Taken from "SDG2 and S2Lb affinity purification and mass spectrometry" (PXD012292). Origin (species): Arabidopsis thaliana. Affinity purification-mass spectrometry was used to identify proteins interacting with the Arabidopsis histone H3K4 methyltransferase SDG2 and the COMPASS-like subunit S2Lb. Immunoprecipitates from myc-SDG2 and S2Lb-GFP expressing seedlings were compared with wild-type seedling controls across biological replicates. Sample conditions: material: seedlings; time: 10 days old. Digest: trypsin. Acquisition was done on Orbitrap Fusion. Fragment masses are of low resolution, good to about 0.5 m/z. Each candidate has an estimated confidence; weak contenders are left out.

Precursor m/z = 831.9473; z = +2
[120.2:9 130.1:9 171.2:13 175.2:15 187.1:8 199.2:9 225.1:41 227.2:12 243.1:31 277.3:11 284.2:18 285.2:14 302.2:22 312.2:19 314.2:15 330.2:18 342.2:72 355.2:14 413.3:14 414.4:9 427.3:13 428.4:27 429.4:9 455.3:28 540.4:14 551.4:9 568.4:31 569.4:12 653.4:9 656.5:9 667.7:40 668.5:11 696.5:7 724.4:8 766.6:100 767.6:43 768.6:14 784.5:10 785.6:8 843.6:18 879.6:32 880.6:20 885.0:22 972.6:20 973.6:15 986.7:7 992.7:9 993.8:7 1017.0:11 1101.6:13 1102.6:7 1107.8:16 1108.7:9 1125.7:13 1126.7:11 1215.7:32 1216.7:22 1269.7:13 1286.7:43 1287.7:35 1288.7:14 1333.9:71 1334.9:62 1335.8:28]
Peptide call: [+42.0106]-TWPEDILPLQPVGR
Estimated probability: 0.75
Competing matches: none close
Marked peaks:
175.2	y1
428.4	y4
766.6	y7
879.6	y8
992.7	y9
1107.8	y10
1333.9	y12
667.7	y12^2
330.2	b2
427.3	b3
784.5	b6
314.2	y3-NH3
312.2	b2-H2O
653.4	b5-H2O
302.2	a2
429.4	y4 iso1
767.6	y7 iso1
880.6	y8 iso1
993.8	y9 iso1
1108.7	y10 iso1
1334.9	y12 iso1